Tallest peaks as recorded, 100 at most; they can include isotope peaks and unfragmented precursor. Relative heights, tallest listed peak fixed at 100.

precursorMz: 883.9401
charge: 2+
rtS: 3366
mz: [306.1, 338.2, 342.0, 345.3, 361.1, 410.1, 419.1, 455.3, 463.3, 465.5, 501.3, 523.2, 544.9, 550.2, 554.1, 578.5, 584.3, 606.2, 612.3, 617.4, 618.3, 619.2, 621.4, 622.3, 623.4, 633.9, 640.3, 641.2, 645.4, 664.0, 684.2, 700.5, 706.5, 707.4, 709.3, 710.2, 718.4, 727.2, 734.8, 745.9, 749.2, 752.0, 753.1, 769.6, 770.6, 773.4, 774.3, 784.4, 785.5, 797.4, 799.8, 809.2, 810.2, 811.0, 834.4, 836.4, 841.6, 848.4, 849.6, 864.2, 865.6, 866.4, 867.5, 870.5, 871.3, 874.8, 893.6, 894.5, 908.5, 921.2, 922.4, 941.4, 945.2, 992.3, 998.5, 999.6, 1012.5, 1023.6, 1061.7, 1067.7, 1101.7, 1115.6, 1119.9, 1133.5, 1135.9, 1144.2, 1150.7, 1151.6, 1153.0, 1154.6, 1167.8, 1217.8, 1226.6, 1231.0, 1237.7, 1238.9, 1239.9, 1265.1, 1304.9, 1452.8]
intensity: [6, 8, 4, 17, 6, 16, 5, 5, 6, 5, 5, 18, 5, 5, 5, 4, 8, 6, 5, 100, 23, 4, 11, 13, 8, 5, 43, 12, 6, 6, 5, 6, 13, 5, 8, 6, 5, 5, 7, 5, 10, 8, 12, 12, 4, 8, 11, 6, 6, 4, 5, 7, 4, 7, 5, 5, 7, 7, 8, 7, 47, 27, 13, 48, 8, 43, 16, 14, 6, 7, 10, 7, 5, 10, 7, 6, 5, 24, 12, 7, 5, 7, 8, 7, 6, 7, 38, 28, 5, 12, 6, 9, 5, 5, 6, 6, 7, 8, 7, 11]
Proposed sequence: QDAPEDLGAPGVPPFTR (fairly confident, 90%)
Mods: none
Molecular formula: C78H119N21O26
Calculated monoisotopic mass: 1765.8635 Da
Bond coverage: 4 of 16
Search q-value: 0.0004
Precursor neutral mass: 1765.866 Da
Order taken from the database: Q1-A3, P4-L7, G8-A9, P10-V12, P13-R17
Annotation:
ion	m/z
y5	617.4
y8	870.5
y10	998.5
y14	1452.8
b7	769.6
b12	1150.7
b5-H2O	523.2
b12-NH3	1133.5
a11	1023.6
parent-H2O^2+	874.8
y5 M+1	618.3
b7 M+1	770.6
y8 M+1	871.3
b12 M+1	1151.6

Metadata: In terms of species, the sample is from Cutibacterium granulosum DSM 20700. Protein cleavage by trypsin. Instrument: Orbitrap Fusion Lumos; fragmentation: CID. Fragments were measured at unit resolution, so match them within 0.5 m/z.